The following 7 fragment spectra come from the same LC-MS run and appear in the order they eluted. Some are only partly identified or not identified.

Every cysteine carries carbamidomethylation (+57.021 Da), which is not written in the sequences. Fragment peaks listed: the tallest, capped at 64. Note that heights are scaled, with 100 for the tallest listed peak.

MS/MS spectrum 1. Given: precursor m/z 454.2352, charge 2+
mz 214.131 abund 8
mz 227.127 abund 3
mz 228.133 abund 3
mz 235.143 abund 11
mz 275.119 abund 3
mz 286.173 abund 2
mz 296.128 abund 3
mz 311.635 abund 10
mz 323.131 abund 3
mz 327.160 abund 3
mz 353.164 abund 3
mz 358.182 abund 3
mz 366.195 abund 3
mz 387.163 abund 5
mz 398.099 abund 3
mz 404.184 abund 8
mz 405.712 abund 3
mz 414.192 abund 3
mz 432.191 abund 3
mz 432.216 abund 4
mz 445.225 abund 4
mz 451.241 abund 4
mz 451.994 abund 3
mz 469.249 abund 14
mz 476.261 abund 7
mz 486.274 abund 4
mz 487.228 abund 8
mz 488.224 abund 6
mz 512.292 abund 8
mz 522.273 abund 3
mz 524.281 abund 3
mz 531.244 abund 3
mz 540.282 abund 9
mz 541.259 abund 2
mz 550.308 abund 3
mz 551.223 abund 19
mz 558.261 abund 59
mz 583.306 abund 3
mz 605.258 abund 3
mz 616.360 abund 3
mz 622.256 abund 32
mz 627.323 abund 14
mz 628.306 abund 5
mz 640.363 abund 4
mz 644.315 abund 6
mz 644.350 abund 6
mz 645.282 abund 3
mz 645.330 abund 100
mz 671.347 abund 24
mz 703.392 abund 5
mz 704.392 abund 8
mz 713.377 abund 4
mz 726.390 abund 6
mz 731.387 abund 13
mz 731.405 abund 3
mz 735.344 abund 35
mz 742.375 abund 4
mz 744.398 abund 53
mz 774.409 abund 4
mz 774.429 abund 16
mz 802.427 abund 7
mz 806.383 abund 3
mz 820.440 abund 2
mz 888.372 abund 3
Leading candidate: YVGRPASAS
How sure: confident, 99%
Runners-up: n/a
Monoisotopic mass: 906.4559 Da
Protein's organism: Caulobacter vibrioides
Neutral mass: 906.456 Da
Specificity: one end was not made by the enzyme
Residues the ladder does not order: G3-R4, P5-A6
Fragment assignments: a(2) 235.143 | b(7)++ 366.195 | prec-H2O++ 445.225 | b(4) 476.261 | a(6) 616.360 | b(6)-NH3 627.323 | y(7)-NH3 628.306 | b(6) 644.350 | y(7) 645.330 | a(7) 703.392 | b(7)-H2O 713.377 | y(8)-H2O 726.390 | b(7) 731.387 | y(8) 744.398 | a(8) 774.429 | b(8) 802.427

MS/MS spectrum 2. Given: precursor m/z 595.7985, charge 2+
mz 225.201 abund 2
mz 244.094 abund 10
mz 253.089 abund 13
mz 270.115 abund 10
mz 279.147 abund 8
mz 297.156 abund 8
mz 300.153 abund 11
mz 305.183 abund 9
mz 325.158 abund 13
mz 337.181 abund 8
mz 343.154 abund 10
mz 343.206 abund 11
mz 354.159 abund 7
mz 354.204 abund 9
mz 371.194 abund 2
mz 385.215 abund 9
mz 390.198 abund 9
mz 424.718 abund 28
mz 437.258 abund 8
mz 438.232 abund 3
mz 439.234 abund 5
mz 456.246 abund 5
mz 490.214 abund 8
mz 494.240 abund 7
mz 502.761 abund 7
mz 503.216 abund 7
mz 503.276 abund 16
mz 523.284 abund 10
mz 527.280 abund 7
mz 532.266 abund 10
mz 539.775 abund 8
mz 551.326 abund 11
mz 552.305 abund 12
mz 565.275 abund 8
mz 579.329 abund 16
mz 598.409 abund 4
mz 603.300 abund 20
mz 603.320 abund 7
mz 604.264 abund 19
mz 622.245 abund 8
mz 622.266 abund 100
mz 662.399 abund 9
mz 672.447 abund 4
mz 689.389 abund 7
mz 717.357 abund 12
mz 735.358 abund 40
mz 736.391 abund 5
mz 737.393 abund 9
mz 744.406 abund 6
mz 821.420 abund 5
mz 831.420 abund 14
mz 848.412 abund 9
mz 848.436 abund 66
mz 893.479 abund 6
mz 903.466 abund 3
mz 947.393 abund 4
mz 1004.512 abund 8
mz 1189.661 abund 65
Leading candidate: ADGVIITNHHN
How sure: confident, 99%
Runners-up: n/a
Monoisotopic mass: 1189.5840 Da
Protein's organism: Caulobacter vibrioides
Neutral mass: 1189.582 Da
Specificity: one end was not made by the enzyme
Residues the ladder does not order: A1-D2, T7-H9, H10-N11
Fragment assignments: b(3) 244.094 | y(2)-NH3 253.089 | y(2) 270.115 | b(4) 343.154 | y(7)++ 424.718 | b(5)-H2O 438.232 | b(5) 456.246 | int. TNHH 490.214 | y(9)++ 502.761 | b(6)-H2O 551.326 | y(5)-H2O 604.264 | y(5) 622.266 | y(6)-H2O 717.357 | y(6) 735.358 | y(7)-NH3 831.420 | y(7) 848.436 | b(9)-H2O 903.466 | y(9) 1004.512

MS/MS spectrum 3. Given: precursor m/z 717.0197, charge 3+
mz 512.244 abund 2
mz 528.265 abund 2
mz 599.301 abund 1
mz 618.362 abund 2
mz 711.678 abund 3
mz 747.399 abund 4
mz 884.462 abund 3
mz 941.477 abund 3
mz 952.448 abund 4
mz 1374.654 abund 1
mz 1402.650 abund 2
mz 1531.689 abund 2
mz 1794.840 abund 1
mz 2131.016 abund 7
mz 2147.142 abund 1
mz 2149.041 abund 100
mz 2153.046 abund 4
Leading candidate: PTRPEAANDAANGHETLTGAR
How sure: probable, 90%
Runners-up: n/a
Monoisotopic mass: 2148.0308 Da
Protein's organism: Caulobacter vibrioides
Neutral mass: 2148.037 Da
Residues the ladder does not order: P1-R3, P4-D9, T16-R21
Fragment assignments: b(10)++ 512.244 | y(10)++ 528.265 | y(12)++ 599.301 | y(6) 618.362 | y(7) 747.399 | y(8) 884.462 | y(9) 941.477 | b(9) 952.448 | a(14) 1374.654 | b(14) 1402.650 | b(15) 1531.689 | y(18) 1794.840 | prec 2149.041

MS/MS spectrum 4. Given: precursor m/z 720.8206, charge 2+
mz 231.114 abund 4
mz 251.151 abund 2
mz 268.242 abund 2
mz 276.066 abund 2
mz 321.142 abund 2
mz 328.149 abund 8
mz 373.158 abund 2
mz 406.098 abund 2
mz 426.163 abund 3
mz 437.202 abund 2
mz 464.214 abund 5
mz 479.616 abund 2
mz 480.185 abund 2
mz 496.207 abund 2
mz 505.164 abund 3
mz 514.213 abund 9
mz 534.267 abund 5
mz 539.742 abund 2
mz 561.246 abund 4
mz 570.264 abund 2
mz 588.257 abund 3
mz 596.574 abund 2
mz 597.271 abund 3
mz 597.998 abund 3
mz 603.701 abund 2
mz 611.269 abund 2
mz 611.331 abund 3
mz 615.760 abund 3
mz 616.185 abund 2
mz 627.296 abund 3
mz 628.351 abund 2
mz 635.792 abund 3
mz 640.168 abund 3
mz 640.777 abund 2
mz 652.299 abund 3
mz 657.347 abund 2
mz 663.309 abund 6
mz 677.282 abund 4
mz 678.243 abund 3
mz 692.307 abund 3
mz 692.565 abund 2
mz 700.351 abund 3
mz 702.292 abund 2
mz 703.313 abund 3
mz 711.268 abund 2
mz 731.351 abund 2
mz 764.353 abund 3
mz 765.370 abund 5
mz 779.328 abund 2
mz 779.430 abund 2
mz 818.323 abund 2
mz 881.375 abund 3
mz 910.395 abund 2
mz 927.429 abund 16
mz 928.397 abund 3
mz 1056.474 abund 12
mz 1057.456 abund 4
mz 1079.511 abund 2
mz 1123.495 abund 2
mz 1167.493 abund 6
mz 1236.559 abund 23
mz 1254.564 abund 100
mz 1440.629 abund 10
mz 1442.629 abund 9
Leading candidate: GEPTEYTQ(deam)NCIK
How sure: probable, 95%
Runners-up: n/a
Monoisotopic mass: 1439.6239 Da
Protein's organism: Caulobacter vibrioides
Neutral mass: 1439.627 Da
Residues the ladder does not order: P3-T4, N9-K12
Fragment assignments: int. EPT 328.149 | y(7)++ 464.214 | b(5)-H2O 496.207 | b(5) 514.213 | y(4) 534.267 | y(9)-H2O++ 570.264 | y(5) 663.309 | b(6) 677.282 | y(11)++ 692.307 | y(6) 764.353 | y(7)-NH3 910.395 | y(7) 927.429 | y(8) 1056.474 | y(10)-H2O 1236.559 | y(10) 1254.564 | prec 1440.629

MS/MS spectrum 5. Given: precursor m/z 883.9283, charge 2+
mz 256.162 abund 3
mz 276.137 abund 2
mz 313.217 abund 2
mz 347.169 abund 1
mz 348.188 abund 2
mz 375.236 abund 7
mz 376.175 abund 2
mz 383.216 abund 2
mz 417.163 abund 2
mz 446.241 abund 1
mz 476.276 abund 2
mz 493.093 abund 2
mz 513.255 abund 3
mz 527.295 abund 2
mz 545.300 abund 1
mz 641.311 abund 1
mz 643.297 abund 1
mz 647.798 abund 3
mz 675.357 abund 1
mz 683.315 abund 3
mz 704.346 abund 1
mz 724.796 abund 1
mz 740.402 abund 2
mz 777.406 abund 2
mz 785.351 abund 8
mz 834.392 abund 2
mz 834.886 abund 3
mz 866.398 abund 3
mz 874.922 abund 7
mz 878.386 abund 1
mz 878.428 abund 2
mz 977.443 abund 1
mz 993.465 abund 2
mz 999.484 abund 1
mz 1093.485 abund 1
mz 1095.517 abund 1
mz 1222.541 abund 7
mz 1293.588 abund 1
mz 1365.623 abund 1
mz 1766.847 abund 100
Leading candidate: VVGFAAETDHVEEHAR
How sure: probable, 90%
Runners-up: n/a
Monoisotopic mass: 1765.8384 Da
Protein's organism: Caulobacter vibrioides
Neutral mass: 1765.842 Da
Specificity: one end was not made by the enzyme
Residues the ladder does not order: V2-G3, F4-A5, T8-V11, H14-R16
Fragment assignments: b(3) 256.162 | y(3) 383.216 | b(6)-H2O 527.295 | b(6) 545.300 | y(5) 641.311 | y(15)++ 834.392 | y(15)++ iso1 834.886 | prec-H2O++ 874.922 | y(9) 1093.485 | y(10) 1222.541 | y(11) 1293.588 | prec 1766.847

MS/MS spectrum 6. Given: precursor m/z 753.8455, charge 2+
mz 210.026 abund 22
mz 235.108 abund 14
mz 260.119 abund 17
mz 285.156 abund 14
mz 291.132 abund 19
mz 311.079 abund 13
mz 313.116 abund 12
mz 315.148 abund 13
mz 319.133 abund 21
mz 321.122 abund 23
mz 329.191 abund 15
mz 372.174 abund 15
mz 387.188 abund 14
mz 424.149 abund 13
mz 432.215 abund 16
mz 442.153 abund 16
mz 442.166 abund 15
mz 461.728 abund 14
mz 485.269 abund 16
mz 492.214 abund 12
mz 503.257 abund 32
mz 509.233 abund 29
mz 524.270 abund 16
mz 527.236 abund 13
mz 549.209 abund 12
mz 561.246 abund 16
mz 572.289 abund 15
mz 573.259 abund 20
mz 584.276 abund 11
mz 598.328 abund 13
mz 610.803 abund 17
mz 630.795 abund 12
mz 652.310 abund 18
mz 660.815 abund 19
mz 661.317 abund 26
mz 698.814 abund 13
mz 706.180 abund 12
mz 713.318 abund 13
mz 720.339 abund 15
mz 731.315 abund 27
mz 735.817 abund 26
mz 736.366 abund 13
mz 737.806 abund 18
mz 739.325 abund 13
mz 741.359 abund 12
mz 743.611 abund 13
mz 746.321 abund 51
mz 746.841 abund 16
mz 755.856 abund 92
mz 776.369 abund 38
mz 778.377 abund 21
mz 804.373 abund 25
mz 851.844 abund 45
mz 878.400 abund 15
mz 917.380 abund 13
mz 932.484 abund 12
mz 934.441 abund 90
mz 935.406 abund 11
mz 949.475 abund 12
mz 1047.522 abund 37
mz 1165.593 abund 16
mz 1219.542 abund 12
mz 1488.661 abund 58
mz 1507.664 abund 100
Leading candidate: EGTN(deam)GIGTCLAEQR
How sure: likely, 65%
Runners-up: n/a
Neutral mass: 1505.676 Da
Fragment assignments: int. TN(deam)GI 387.188 | y(3) 432.215 | b(5)-H2O 442.153 | y(4) 503.257 | y(9)++ 524.270 | b(6) 573.259 | y(5)-H2O 598.328 | y(12)-NH3++ 652.310 | y(12)++ 660.815 | y(12)++ iso1 661.317 | b(8)-H2O 713.318 | b(8) 731.315 | y(6) 776.369 | y(8) 934.441 | y(9) 1047.522

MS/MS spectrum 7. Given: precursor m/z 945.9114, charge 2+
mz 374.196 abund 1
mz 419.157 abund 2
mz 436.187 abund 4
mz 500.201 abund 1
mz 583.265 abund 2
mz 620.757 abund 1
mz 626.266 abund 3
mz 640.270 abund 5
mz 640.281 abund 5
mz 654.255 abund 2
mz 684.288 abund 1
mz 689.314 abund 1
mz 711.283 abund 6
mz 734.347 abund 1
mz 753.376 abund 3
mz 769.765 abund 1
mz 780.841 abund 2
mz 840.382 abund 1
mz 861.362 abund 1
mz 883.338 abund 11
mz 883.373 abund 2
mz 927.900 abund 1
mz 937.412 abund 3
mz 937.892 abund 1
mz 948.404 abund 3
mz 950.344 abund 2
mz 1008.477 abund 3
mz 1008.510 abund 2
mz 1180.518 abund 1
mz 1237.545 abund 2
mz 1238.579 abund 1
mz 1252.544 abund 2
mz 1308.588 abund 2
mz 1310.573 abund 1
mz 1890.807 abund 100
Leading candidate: GICGEHGGDPASIGFCEK
How sure: probable, 90%
Runners-up: n/a
Monoisotopic mass: 1889.8036 Da
Protein's organism: Caulobacter vibrioides
Neutral mass: 1889.808 Da
Specificity: one end was not made by the enzyme
Residues the ladder does not order: G1-C3, G4-H6, G8-D9, P10-A11, S12-I13, C16-K18
Fragment assignments: y(3)-NH3 419.157 | y(3) 436.187 | y(4) 583.265 | b(13)++ 626.266 | y(5) 640.281 | b(6) 654.255 | b(7) 711.283 | y(15)++ 780.841 | y(7) 840.382 | b(9) 883.338 | prec-NH3++ 937.412 | y(9) 1008.477 | y(11) 1180.518 | y(12) 1237.545 | b(14) 1308.588 | prec 1890.807

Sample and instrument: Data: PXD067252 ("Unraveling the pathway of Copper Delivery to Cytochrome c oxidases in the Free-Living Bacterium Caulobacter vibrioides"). Derived from Caulobacter vibrioides NA1000. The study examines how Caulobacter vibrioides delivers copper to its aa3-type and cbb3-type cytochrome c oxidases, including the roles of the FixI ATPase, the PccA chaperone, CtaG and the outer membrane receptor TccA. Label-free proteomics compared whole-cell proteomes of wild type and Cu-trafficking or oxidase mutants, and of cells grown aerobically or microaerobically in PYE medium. Sample conditions: strain: NA1000; material: whole cells. Cleavage enzyme: trypsin. Data acquired on timsTOF Pro.